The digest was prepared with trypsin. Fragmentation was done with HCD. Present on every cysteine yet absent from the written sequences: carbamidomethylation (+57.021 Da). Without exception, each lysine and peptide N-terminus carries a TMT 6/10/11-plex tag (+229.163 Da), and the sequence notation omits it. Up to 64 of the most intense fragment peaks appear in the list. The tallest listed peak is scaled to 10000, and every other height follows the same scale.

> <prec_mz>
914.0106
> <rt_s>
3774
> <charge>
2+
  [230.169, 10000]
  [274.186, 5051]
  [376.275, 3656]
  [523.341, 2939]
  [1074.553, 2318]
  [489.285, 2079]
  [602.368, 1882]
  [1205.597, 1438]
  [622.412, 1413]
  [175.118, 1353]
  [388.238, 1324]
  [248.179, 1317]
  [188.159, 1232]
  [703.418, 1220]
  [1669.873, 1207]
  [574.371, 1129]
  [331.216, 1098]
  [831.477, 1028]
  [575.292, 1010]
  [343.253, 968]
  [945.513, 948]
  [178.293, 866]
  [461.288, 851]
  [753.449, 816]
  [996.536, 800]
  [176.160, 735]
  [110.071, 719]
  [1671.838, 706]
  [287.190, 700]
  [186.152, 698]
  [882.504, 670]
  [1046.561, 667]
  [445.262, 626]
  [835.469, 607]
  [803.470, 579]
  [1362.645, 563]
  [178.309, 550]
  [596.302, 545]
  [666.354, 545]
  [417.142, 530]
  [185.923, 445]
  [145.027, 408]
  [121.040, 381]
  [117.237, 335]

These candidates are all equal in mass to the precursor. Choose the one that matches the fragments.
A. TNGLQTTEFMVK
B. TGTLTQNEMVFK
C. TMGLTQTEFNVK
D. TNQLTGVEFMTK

Option B. Matching the b and y ions to the spectrum gives 7 for A, 14 for B, 2 for C and 3 for D.

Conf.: 0.99
Peak annotations: intact tag at 230.17; b1 at 331.22; y1 at 376.28; b2 at 388.24; a3 at 461.29; b3 at 489.29; y2 at 523.34; a4 at 574.37; b4 at 602.37; y3 at 622.41; b5 at 703.42; y4 at 753.45; b6 at 831.48; b7 at 945.51; y6 at 996.54; a8 at 1046.56; b8 at 1074.55; b9 at 1205.60